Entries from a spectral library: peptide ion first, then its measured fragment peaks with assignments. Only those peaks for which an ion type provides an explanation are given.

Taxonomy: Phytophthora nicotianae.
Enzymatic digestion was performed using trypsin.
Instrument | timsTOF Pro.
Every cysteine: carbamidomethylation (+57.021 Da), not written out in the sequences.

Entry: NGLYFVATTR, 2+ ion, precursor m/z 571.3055
(285.1560, 9) b3, (448.2520, 17) y4, (547.3230, 25) y5, (595.2870, 2) b5, (677.3600, 4) y6-17, (694.3910, 62) y6, (857.4560, 100) y7, (970.5510, 15) y8
Chance of being right: 99%

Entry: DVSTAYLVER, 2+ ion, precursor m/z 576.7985
(403.2310, 5) y3, (456.2070, 5) b5-18, (474.2190, 4) b5, (516.3140, 11) y4, (679.3820, 67) y5, (750.4150, 61) y6, (833.4490, 4) y7-18, (851.4670, 36) y7, (920.4920, 4) y8-18, (938.5000, 100) y8
Chance of being right: 99%